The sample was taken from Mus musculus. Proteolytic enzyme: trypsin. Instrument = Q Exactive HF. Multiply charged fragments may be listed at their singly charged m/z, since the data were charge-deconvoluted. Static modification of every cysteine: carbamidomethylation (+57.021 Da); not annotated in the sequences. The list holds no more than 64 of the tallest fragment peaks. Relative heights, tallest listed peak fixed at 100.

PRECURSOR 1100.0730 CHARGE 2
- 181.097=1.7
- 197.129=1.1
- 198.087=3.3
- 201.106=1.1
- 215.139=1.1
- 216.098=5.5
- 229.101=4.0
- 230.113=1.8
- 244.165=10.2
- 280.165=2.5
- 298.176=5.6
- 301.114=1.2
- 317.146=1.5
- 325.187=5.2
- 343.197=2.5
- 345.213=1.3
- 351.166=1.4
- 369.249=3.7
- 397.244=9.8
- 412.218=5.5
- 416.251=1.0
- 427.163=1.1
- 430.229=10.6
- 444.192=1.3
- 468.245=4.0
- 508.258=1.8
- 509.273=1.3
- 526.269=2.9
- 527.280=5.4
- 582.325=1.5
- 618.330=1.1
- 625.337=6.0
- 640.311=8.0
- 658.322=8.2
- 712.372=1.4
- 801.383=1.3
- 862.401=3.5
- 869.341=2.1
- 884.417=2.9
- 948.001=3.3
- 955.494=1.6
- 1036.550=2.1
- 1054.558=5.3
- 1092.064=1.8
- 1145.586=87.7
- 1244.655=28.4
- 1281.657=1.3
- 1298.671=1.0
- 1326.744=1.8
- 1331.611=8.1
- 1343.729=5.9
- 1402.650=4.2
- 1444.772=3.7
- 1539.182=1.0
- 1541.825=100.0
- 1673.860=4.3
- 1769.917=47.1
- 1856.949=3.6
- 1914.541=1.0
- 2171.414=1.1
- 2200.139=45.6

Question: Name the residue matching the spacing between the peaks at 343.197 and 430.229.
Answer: The residue matching the gap of 87.032 is serine (S), residue mass 87.032.

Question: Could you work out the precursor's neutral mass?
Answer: 2198.131 Da [(m/z − 1.00728) × 2].

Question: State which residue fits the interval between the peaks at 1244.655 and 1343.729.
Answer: The step is 99.074; valine (V) has residue mass 99.068 and matches it.

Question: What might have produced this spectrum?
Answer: LTQSPMPTVVPETTVAMATPK
Estimated probability: 99%

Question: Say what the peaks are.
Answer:
mz,ion
197.129,b2-H2O
198.087,int(QS-H2O)
201.106,int(PM-CO)
215.139,b2
216.098,int(QS)
229.101,int(PM)
230.113,int(TQ)
244.165,y2
280.165,int(PTV-H2O)
298.176,int(PTV)
317.146,int(TQS)
325.187,b3-H2O
343.197,b3
345.213,y3
397.244,int(PTVV)
412.218,b4-H2O
416.251,y4
430.229,b4
444.192,int(QSPM)
509.273,b5-H2O
526.269,int(PMPTV)
527.280,b5
618.330,y6
625.337,int(PMPTVV)
640.311,b6-H2O
658.322,b6
955.494,b9
1036.550,b10-H2O
1054.558,b10
1145.586,y11
1244.655,y12
1343.729,y13
1444.772,y14
1541.825,y15
1769.917,y17
1856.949,y18

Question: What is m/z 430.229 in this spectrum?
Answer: The peak at m/z 430.229 belongs to b4, i.e. the first 4 residues (LTQS), charge 1+.